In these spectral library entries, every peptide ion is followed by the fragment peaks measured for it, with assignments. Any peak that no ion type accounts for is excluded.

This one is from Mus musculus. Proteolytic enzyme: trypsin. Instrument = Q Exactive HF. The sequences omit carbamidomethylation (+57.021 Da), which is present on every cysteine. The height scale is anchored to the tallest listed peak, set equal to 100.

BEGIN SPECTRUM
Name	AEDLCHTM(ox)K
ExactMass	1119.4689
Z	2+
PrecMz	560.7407
mz  Intensity [%]  ion
102.055  18.1  E immonium
110.072  10.0  H immonium
129.102  28.7  y1-H2O
147.113  15.6  y1
173.092  100.0  a2
201.087  55.9  b2
316.114  52.1  b3
395.196  11.0  y3
428.705  13.5  y7-CH4SO++
460.697  13.8  y7++
516.217  12.6  y8-H2O++
528.743  16.4  precursor-CH4SO++
532.259  13.7  y4
628.290  14.6  y5-CH4SO
692.286  17.8  y5
856.397  31.0  y7-CH4SO
920.399  28.3  y7
END SPECTRUM
Probability: 99%

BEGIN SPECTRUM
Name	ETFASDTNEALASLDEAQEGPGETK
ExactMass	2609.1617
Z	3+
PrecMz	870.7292
mz  Intensity [%]  ion
102.056  16.1  a1
120.081  46.1  F immonium
129.102  9.3  y1-H2O
130.086  7.6  y1-NH3
147.113  16.6  y1
159.076  10.0  internal AS
173.129  14.5  internal SL-CO
183.076  16.2  internal EA-H2O
200.103  7.4  internal AQ
201.087  24.7  internal EA
201.123  14.1  internal SL
203.102  7.6  a2
213.087  22.1  b2-H2O
231.098  19.1  b2
240.098  11.6  internal QE-H2O
244.092  10.7  internal NE
245.077  19.8  internal DE
248.160  53.1  y2
258.108  16.3  internal QE
284.124  13.9  internal EGP
315.129  11.4  internal NEA
316.113  10.6  internal DEA
316.150  17.6  internal SLD
341.145  16.9  internal EGPG
359.192  7.5  y3-H2O
360.155  37.5  b3-H2O
378.167  11.4  b3
387.188  12.5  internal ASLD
431.192  21.0  b4-H2O
449.202  8.3  b4
518.224  9.4  b5-H2O
531.277  55.0  y5
570.288  8.8  y6-H2O
588.298  100.0  y6
699.330  14.9  y7-H2O
717.341  53.9  y7
734.297  8.1  b7-H2O
827.386  8.5  y8-H2O
828.372  24.6  y8-NH3
845.400  28.7  y8
866.351  8.1  b8
916.438  43.4  y9
977.379  13.2  b9-H2O
995.397  20.7  b9
1027.463  7.3  y10-H2O
1028.468  8.1  y10-H2O isotope
1045.479  29.6  y10
1048.422  21.8  b10-H2O
1066.431  33.8  b10
1142.488  7.4  y11-H2O
1143.485  9.9  y11-NH3
1160.506  68.6  y11
1179.521  12.7  b11
1273.587  18.0  y12
1360.621  37.8  y13
1431.658  26.6  y14
1544.736  7.1  y15
END SPECTRUM
Probability: 99%

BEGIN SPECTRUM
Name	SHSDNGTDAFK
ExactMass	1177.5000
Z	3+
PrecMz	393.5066
mz  Intensity [%]  ion
110.072  15.6  H immonium
120.081  88.2  F immonium
129.102  100.0  y1-H2O
130.087  46.9  y1-NH3
147.113  70.8  y1
197.103  10.3  a2
225.098  80.7  b2
294.182  40.8  y2
365.217  26.5  y3
387.508  8.7  precursor-H2O+++
427.156  13.8  b4
480.245  51.6  y4
598.219  10.3  b6
END SPECTRUM
Probability: 99%

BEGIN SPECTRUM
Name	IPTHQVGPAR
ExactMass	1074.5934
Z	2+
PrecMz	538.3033
mz  Intensity [%]  ion
101.071  15.8  Q immonium
110.072  32.1  H immonium
158.092  4.3  y1-NH3
175.119  40.2  y1
183.149  16.0  a2
211.144  7.4  b2
382.712  63.8  y7++
400.231  33.8  y4
424.229  4.5  y8-H2O++
424.721  4.6  y8-NH3++
433.234  23.4  y8++
464.225  4.9  internal PTHQ
472.755  13.9  y9-H2O++
473.250  5.3  y9-NH3++
481.761  100.0  y9++
499.298  35.9  y5
627.356  36.0  y6
764.417  24.5  y7
865.463  32.0  y8
962.513  16.2  y9
END SPECTRUM
Probability: 99%